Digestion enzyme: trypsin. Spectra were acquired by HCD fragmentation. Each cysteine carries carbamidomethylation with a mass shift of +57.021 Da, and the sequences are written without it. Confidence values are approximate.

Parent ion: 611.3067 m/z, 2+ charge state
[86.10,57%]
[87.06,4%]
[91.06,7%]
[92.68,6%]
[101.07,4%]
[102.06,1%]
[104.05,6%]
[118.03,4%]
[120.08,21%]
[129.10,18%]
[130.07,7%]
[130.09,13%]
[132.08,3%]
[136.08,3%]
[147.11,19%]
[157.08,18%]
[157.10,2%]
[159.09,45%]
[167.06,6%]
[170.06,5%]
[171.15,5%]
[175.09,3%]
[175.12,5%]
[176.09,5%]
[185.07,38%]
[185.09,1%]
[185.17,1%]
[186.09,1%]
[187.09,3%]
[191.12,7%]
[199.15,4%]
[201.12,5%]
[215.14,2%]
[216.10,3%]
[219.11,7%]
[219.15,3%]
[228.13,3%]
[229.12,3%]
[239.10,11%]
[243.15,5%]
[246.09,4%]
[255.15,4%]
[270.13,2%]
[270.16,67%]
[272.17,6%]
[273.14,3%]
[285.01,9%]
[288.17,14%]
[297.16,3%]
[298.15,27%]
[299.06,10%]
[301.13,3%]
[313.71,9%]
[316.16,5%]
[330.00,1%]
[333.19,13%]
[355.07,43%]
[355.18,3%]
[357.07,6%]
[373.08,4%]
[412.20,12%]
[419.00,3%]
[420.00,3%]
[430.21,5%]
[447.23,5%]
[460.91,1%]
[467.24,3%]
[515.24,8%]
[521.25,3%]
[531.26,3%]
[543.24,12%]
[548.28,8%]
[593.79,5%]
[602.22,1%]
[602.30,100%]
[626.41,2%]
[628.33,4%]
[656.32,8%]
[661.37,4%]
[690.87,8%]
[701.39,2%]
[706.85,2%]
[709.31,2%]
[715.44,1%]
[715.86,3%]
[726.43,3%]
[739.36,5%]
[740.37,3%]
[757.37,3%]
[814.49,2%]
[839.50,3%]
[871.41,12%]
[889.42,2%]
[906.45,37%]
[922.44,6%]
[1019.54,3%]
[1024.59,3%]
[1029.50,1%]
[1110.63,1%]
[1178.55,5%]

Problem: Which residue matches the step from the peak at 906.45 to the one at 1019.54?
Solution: A gap of 113.09 fits leucine or isoleucine (L/I), residue mass 113.08.

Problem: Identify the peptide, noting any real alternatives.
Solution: W(ox)LGGMLTNWK
Confidence in the match: 0.85

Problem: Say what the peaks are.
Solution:
imm. L/I: 86.10
imm. N: 87.06
imm. M: 104.05
y1-H2O: 129.10
y1-NH3: 130.09
y1: 147.11
imm. W: 159.09
a1: 175.09
LT internal: 215.14
TN internal: 216.10
LGG internal: 228.13
GGM internal: 246.09
NW-CO internal: 273.14
a2: 288.17
b2-H2O: 298.15
NW internal: 301.13
b2: 316.16
y2: 333.19
b3-H2O: 355.18
b4-H2O: 412.20
b4: 430.21
y3: 447.23
y4-NH3: 531.26
b5-H2O: 543.24
y4: 548.28
precursor-H2O++: 602.30
b6-H2O: 656.32
y5: 661.37
b7-H2O: 757.37
b8-H2O: 871.41
b8: 889.42
y8: 906.45
y9: 1019.54